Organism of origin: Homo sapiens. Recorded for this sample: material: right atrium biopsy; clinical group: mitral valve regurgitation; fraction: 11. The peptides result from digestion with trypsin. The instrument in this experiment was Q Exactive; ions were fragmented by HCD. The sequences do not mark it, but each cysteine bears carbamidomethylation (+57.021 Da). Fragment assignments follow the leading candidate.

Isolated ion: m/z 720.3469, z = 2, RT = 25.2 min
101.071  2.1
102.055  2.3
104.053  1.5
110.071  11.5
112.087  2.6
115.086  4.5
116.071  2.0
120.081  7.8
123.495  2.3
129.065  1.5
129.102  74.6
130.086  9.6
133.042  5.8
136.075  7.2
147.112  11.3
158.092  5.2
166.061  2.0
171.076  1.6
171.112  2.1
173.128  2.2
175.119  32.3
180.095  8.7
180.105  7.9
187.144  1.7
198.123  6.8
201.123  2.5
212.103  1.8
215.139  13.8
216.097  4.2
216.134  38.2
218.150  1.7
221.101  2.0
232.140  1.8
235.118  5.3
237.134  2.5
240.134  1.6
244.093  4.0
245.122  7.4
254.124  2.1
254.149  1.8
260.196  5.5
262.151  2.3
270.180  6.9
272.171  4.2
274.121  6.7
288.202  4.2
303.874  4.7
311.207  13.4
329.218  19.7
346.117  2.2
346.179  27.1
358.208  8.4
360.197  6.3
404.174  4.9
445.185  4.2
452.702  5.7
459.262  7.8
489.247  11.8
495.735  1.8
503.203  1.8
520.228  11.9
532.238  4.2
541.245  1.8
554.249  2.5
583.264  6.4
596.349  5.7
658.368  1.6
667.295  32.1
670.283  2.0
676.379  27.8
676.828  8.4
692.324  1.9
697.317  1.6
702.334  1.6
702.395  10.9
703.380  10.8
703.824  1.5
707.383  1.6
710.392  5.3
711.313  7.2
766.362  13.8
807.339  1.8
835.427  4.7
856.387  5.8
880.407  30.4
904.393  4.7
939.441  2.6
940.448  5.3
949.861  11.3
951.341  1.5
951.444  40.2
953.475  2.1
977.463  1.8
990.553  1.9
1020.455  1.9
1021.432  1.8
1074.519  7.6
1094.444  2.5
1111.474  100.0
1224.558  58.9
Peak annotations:
175.119	y_1 +R
232.140	y_2 +G
360.197	y_4 +GA
520.228	y_5 +C
667.295	y_6 +F
766.362	y_7 +V
880.407	y_8 +N
951.444	y_9 +A
1111.474	y_10 +C
1224.558	y_11 +I
676.828	y_12++ +K
216.134	b_2 +SK
329.218	b_3 +I
489.247	b_4 +C
158.092	y_1-NH3
503.203	y_5-NH3
1094.444	y_10-NH3
198.123	b_2-H2O
311.207	b_3-H2O
532.238	b_9-NH3++
101.071	GA-CO internal
129.065	GA internal
274.121	IC internal
346.117	CAN internal
445.185	CANV internal
112.087	imm R-NH3
120.081	imm F
133.042	imm C(cam)
Putative peptide: SKICANVFCGAGR
Assignment confidence: firm, 99%
Modified residues: only the fixed ones
Theoretical neutral mass: 1438.6809 Da
Mass error: -1.2 ppm
Intensity explained: 52%
Cleavages seen: 11 of 12
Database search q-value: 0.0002